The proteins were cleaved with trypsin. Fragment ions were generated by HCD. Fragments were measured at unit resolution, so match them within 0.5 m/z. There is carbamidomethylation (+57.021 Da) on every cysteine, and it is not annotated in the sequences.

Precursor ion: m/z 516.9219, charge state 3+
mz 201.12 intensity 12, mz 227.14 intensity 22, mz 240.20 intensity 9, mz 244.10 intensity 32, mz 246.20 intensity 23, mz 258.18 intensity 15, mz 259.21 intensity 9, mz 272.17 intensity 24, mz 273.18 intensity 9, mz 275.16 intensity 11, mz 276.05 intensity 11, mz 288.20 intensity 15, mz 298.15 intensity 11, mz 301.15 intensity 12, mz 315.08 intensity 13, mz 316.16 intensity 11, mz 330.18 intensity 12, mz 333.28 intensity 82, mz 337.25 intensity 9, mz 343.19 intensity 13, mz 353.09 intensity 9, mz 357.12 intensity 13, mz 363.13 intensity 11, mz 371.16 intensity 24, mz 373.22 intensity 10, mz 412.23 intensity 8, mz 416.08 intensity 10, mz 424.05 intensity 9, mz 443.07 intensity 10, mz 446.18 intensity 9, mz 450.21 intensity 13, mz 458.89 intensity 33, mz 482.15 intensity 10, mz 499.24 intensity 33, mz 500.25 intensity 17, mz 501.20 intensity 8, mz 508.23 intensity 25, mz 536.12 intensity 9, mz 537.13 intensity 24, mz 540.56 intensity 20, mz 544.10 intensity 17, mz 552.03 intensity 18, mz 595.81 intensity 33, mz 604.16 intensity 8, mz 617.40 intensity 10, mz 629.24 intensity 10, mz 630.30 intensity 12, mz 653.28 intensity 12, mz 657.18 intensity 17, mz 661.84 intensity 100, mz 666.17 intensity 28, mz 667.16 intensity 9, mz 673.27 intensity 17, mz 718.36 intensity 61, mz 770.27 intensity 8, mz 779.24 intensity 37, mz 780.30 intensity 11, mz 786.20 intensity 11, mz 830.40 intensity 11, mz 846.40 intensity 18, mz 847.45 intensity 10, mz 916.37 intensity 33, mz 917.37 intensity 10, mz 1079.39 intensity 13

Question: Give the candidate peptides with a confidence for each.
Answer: IIDQYHIESSSEK
Certainty: almost certain
Also possible: n/a

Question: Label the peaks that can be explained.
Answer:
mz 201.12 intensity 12 ?, mz 227.14 intensity 22 b2, mz 240.20 intensity 9 ?, mz 244.10 intensity 32 ?, mz 246.20 intensity 23 ?, mz 258.18 intensity 15 ?, mz 259.21 intensity 9 ?, mz 272.17 intensity 24 ?, mz 273.18 intensity 9 ?, mz 275.16 intensity 11 ?, mz 276.05 intensity 11 y2, mz 288.20 intensity 15 ?, mz 298.15 intensity 11 ?, mz 301.15 intensity 12 ?, mz 315.08 intensity 13 ?, mz 316.16 intensity 11 ?, mz 330.18 intensity 12 ?, mz 333.28 intensity 82 y6^2, mz 337.25 intensity 9 ?, mz 343.19 intensity 13 ?, mz 353.09 intensity 9 ?, mz 357.12 intensity 13 ?, mz 363.13 intensity 11 y3, mz 371.16 intensity 24 ?, mz 373.22 intensity 10 ?, mz 412.23 intensity 8 ?, mz 416.08 intensity 10 ?, mz 424.05 intensity 9 ?, mz 443.07 intensity 10 ?, mz 446.18 intensity 9 ?, mz 450.21 intensity 13 y4, mz 458.89 intensity 33 y8^2, mz 482.15 intensity 10 ?, mz 499.24 intensity 33 ?, mz 500.25 intensity 17 ?, mz 501.20 intensity 8 ?, mz 508.23 intensity 25 ?, mz 536.12 intensity 9 ?, mz 537.13 intensity 24 y5, mz 540.56 intensity 20 ?, mz 544.10 intensity 17 ?, mz 552.03 intensity 18 ?, mz 595.81 intensity 33 ?, mz 604.16 intensity 8 y10^2, mz 617.40 intensity 10 ?, mz 629.24 intensity 10 ?, mz 630.30 intensity 12 ?, mz 653.28 intensity 12 ?, mz 657.18 intensity 17 ?, mz 661.84 intensity 100 y11^2, mz 666.17 intensity 28 y6, mz 667.16 intensity 9 y6 M+1, mz 673.27 intensity 17 ?, mz 718.36 intensity 61 y12^2, mz 770.27 intensity 8 b6, mz 779.24 intensity 37 y7, mz 780.30 intensity 11 y7 M+1, mz 786.20 intensity 11 ?, mz 830.40 intensity 11 ?, mz 846.40 intensity 18 ?, mz 847.45 intensity 10 ?, mz 916.37 intensity 33 y8, mz 917.37 intensity 10 y8 M+1, mz 1079.39 intensity 13 y9